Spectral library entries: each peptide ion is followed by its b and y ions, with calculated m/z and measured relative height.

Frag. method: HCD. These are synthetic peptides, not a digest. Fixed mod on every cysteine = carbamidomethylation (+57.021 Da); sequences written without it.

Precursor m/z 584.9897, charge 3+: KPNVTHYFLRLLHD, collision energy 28
* [134.045,31] (y1)
* [226.155,7] (b2)
* [271.104,34] (y2)
* [339.190,15] (b6(2+))
* [384.188,4] (y3)
* [420.722,13] (b7(2+))
* [439.266,3] (b4)
* [494.256,4] (b8(2+))
* [538.798,16] (y8(2+))
* [540.314,5] (b5)
* [607.327,6] (y9(2+))
* [628.849,7] (b10(2+))
* [653.373,5] (y5)
* [657.851,13] (y10(2+))
* [677.373,20] (b6)
* [685.391,7] (b11(2+))
* [707.385,6] (y11(2+))
* [741.933,68] (b12(2+))
* [764.407,57] (y12(2+))
* [766.457,9] (y6)
* [812.933,100] (y13(2+))
* [840.436,4] (b7)
* [913.525,18] (y7)
* [1076.589,8] (y8)

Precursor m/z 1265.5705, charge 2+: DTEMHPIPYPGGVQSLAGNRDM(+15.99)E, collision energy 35
* [217.082,10] (b2)
* [346.124,55] (b3)
* [477.165,11] (b4)
* [614.224,100] (b5)
* [711.277,39] (b6)
* [723.836,10] (y14(2+))
* [737.288,5] (y6)
* [808.325,6] (y7)
* [824.361,30] (b7)
* [853.894,3] (y16(2+))
* [921.409,5] (y8)
* [921.413,5] (b8)
* [1008.441,5] (y9)
* [1027.492,2] (y19(2+))
* [1084.477,7] (b9)
* [1136.500,3] (y10)
* [1292.590,2] (y12)
* [1394.641,2] (b13)
* [1446.664,11] (y14)
* [1706.780,13] (y16)
* [1916.917,4] (y18)

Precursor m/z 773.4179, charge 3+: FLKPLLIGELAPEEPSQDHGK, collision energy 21
* [147.113,1] (y1)
* [204.134,2] (y2)
* [261.160,5] (b2)
* [341.193,4] (y3)
* [384.685,7] (y7(2+))
* [389.255,6] (b3)
* [441.794,1] (b8(2+))
* [449.207,2] (y8(2+))
* [506.315,18] (b9(2+))
* [562.254,100] (y10(2+))
* [562.858,22] (b10(2+))
* [597.773,18] (y11(2+))
* [598.376,17] (b11(2+))
* [599.392,5] (b5)
* [646.902,1] (b12(2+))
* [654.315,4] (y12(2+))
* [711.424,1] (b13(2+))
* [712.476,3] (b6)
* [747.347,5] (y14(2+))
* [768.363,25] (y7)
* [775.945,5] (b14(2+))
* [803.889,3] (y15(2+))
* [825.560,6] (b7)
* [882.581,2] (b8)
* [897.406,4] (y8)
* [965.499,26] (y18(2+))
* [989.530,1] (b18(2+))
* [1011.624,15] (b9)
* [1026.449,3] (y9)
* [1029.547,4] (y19(2+))
* [1058.060,1] (b19(2+))
* [1123.501,54] (y10)
* [1124.708,3] (b10)
* [1194.539,6] (y11)
* [1195.745,20] (b11)
* [1307.623,1] (y12)

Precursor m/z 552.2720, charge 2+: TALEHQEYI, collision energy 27
* [132.102,38] (y1)
* [173.092,41] (b2)
* [286.176,5] (b3)
* [295.165,29] (y2)
* [340.672,2] (b6(2+))
* [405.193,20] (b7(2+))
* [466.230,2] (y7(2+))
* [486.725,5] (b8(2+))
* [680.336,12] (b6)
* [689.325,7] (y5)
* [809.379,100] (b7)
* [818.368,10] (y6)
* [931.452,40] (y7)
* [972.442,51] (b8)
* [1002.489,6] (y8)

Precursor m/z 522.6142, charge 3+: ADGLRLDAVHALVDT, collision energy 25
* [120.066,36] (y1)
* [187.071,6] (b2)
* [235.092,17] (y2)
* [244.093,1] (b3)
* [257.143,1] (b5(2+))
* [334.161,1] (y3)
* [371.198,1] (b7(2+))
* [406.717,1] (b8(2+))
* [447.245,1] (y4)
* [513.278,1] (b5)
* [524.780,17] (b10(2+))
* [560.299,38] (b11(2+))
* [605.333,1] (y11(2+))
* [616.841,47] (b12(2+))
* [655.341,1] (y6)
* [666.375,39] (b13(2+))
* [690.386,9] (y13(2+))
* [723.889,100] (b14(2+))
* [741.389,2] (b7)
* [747.899,3] (y14(2+))
* [812.426,2] (b8)
* [911.495,5] (b9)
* [1048.553,1] (b10)

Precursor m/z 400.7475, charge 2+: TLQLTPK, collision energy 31
* [147.113,11] (y1)
* [215.139,26] (b2)
* [244.166,100] (y2)
* [293.682,1] (y5(2+))
* [343.198,22] (b3)
* [345.213,31] (y3)
* [350.224,5] (y6(2+))
* [456.282,3] (b4)
* [458.297,18] (y4)
* [586.356,85] (y5)
* [699.440,14] (y6)

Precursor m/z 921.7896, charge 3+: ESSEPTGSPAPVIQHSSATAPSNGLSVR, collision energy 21
* [175.119,1] (y1)
* [217.082,11] (b2)
* [274.187,1] (y2)
* [304.114,4] (b3)
* [361.219,1] (y3)
* [415.230,2] (y8(2+))
* [433.157,33] (b4)
* [450.749,1] (y9(2+))
* [501.272,1] (y10(2+))
* [530.209,2] (b5)
* [531.325,1] (y5)
* [631.257,4] (b6)
* [688.278,4] (b7)
* [692.352,5] (y14(2+))
* [732.400,1] (y7)
* [756.382,5] (y15(2+))
* [759.365,2] (b15(2+))
* [775.310,20] (b8)
* [802.881,2] (b16(2+))
* [812.924,8] (y16(2+))
* [829.453,22] (y8)
* [846.397,1] (b17(2+))
* [862.458,1] (y17(2+))
* [872.363,1] (b9)
* [881.916,3] (b18(2+))
* [900.490,5] (y9)
* [910.984,23] (y18(2+))
* [932.440,3] (b19(2+))
* [943.400,4] (b10)
* [946.503,3] (y19(2+))
* [967.958,7] (b20(2+))
* [995.029,86] (y20(2+))
* [1001.537,5] (y10)
* [1038.545,14] (y21(2+))
* [1067.056,23] (y22(2+))
* [1072.575,2] (y11)
* [1117.580,7] (y23(2+))
* [1139.521,2] (b12)
* [1145.533,1] (b24(2+))
* [1159.607,2] (y12)
* [1166.106,100] (y24(2+))
* [1230.628,2] (y25(2+))
* [1246.639,3] (y13)
* [1252.606,1] (b13)
* [1274.144,2] (y26(2+))
* [1380.664,1] (b14)
* [1383.698,1] (y14)
* [1511.756,1] (y15)

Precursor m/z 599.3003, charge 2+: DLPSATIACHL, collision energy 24
* [132.102,1] (y1)
* [229.118,4] (b2)
* [269.161,1] (y2)
* [326.171,1] (b3)
* [413.203,1] (b4)
* [429.191,1] (y3)
* [484.240,1] (b5)
* [485.245,100] (y9(2+))
* [500.229,4] (y4)
* [541.787,1] (y10(2+))
* [585.288,1] (b6)
* [613.313,2] (y5)
* [698.372,1] (b7)
* [714.360,4] (y6)
* [769.409,1] (b8)
* [785.397,2] (y7)
* [872.429,3] (y8)
* [969.482,8] (y9)